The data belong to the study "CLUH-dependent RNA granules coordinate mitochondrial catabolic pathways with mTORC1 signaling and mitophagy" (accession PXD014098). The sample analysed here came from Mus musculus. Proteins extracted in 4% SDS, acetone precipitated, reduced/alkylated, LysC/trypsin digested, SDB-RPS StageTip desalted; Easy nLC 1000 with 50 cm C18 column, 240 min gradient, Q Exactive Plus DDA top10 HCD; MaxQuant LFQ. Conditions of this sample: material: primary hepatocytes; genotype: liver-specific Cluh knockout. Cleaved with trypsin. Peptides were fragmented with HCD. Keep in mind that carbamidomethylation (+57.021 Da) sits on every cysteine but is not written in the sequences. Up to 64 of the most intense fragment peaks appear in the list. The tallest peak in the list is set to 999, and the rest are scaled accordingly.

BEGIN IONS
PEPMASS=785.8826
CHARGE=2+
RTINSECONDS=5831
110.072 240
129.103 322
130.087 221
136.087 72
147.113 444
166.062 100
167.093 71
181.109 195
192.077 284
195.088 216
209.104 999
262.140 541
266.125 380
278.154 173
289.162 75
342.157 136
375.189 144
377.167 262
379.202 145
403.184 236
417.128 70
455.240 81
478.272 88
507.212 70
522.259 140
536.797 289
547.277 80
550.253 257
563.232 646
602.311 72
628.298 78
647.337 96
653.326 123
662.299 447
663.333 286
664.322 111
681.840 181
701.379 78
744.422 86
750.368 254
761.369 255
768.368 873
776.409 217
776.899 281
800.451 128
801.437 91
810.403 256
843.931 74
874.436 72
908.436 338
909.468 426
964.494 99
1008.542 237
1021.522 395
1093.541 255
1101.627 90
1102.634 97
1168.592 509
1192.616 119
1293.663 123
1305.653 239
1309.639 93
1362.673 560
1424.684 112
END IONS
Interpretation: AHGHFLFVVGEDDK (confidence 90%)
Modifications: none | Explained intensity: 69% | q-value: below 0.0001 | Source protein: Bile acid-CoA:amino acid N-acyltransferase (Baat, Q91X34) | Protein's organism: Mus musculus | Neutral mass: 1569.751 Da | Order not shown by the fragments: G10-E11
Annotation: imm. H 110.07; y1-H2O 129.10; y1-NH3 130.09; y1 147.11; int(HG-CO) 167.09; a2 181.11; int(HG) 195.09; b2 209.10; y2 262.14; b3 266.13; int(GHF) 342.16; a4 375.19; y3 377.17; b4 403.18; int(GEDD) 417.13; b8++ 455.24; a5 522.26; b5 550.25; y5 563.23; y11++ 653.33; y6 662.30; b6 663.33; y12++ 681.84; y13++ 750.37; y7 761.37; b7 810.40; y8 908.44; b8 909.47; b9 1008.54; y9 1021.52; y10 1168.59; y11 1305.65; b12 1309.64; y12 1362.67